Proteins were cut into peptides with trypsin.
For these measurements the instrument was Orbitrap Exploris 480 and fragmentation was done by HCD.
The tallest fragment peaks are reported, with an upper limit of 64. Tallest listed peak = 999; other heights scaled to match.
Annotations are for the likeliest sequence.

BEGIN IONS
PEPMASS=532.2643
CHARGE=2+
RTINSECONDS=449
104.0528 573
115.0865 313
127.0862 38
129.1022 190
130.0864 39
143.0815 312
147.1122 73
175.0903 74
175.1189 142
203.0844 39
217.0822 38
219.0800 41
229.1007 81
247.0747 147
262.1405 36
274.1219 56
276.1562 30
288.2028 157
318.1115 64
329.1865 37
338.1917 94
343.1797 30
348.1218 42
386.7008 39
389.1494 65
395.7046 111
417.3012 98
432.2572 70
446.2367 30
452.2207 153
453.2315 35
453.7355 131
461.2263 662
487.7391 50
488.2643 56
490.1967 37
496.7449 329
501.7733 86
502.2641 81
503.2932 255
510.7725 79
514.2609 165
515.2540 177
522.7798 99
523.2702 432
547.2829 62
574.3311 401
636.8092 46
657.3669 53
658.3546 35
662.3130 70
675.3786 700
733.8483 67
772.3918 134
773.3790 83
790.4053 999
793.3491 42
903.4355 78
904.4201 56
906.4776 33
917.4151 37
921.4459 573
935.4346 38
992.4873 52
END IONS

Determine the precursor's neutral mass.
1062.514 Da, from (m/z − 1.00728) × 2.

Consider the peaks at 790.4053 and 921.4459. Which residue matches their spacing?
The residue matching the gap of 131.0406 is methionine (M), residue mass 131.0405.

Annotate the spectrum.
147.11 is y1 +K, 276.16 is y2 +E, 432.26 is y3 +R, 503.29 is y4 +A, 574.33 is y5 +A, 675.38 is y6 +T, 338.19 is y6++, 790.41 is y7 +D, 395.70 is y7++, 921.45 is y8 +M, 461.23 is y8++, 992.49 is y9 +A, 496.74 is y9++, 143.08 is b2 +AA, 274.12 is b3 +M, 389.15 is b4 +D, 490.20 is b5 +T, 917.42 is b9, 129.10 is y1-H2O, 130.09 is y1-NH3, 657.37 is y6-H2O, 658.35 is y6-NH3, 329.19 is y6-H2O++, 772.39 is y7-H2O, 773.38 is y7-NH3, 386.70 is y7-H2O++, 903.44 is y8-H2O, 904.42 is y8-NH3, 452.22 is y8-H2O++, 487.74 is y9-H2O++, 115.09 is a2, 175.09 is internal AM-CO, 203.08 is internal AM, 217.08 is internal DT, 219.08 is internal MD-CO, 247.07 is internal MD, 318.11 is internal AMD, 348.12 is internal MDT, 104.05 is imm. M

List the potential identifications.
{"AAMDTAAREK": 0.99}